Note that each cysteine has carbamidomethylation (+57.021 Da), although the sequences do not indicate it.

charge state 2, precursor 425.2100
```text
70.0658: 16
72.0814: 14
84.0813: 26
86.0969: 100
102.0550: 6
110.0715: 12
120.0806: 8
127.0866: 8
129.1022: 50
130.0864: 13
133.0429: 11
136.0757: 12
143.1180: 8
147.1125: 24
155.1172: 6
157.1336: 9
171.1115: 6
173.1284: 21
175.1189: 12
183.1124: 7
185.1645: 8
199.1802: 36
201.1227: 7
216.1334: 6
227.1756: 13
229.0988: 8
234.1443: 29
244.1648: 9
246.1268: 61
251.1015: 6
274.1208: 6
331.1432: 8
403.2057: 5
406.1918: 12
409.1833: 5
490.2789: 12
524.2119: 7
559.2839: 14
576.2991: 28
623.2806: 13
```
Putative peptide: CLGIGDSK (99%)
Molecular formula: C34H60N10O13S; Precursor error: -0.9 ppm; Matched intensity: 58%; Bonds covered: 5 of 7; Observed mass: 848.405 Da; Order not shown by the fragments: C1-L2, G5-D6
Peak labels:
```text
70.0658: 16 (?)
72.0814: 14 (?)
84.0813: 26 (immonium K-17)
86.0969: 100 (immonium L/I)
102.0550: 6 (?)
110.0715: 12 (?)
120.0806: 8 (?)
127.0866: 8 (?)
129.1022: 50 (y1-18)
130.0864: 13 (y1-17)
133.0429: 11 (a1)
136.0757: 12 (?)
143.1180: 8 (int(LG-28))
147.1125: 24 (y1)
155.1172: 6 (?)
157.1336: 9 (?)
171.1115: 6 (int(LG))
173.1284: 21 (?)
175.1189: 12 (?)
183.1124: 7 (?)
185.1645: 8 (?)
199.1802: 36 (?)
201.1227: 7 (?)
216.1334: 6 (y2-18)
227.1756: 13 (?)
229.0988: 8 (?)
234.1443: 29 (y2)
244.1648: 9 (?)
246.1268: 61 (a2)
251.1015: 6 (?)
274.1208: 6 (b2)
331.1432: 8 (b3)
403.2057: 5 (?)
406.1918: 12 (y4)
409.1833: 5 (?)
490.2789: 12 (?)
524.2119: 7 (?)
559.2839: 14 (?)
576.2991: 28 (y6)
623.2806: 13 (?)
```

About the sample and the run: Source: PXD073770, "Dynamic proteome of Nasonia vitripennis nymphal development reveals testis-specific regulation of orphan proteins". Derived from Nasonia vitripennis. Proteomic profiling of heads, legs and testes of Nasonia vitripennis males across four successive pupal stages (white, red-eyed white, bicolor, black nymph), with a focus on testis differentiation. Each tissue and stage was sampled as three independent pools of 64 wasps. Digestion enzyme: trypsin. Instrument used: Q Exactive HF.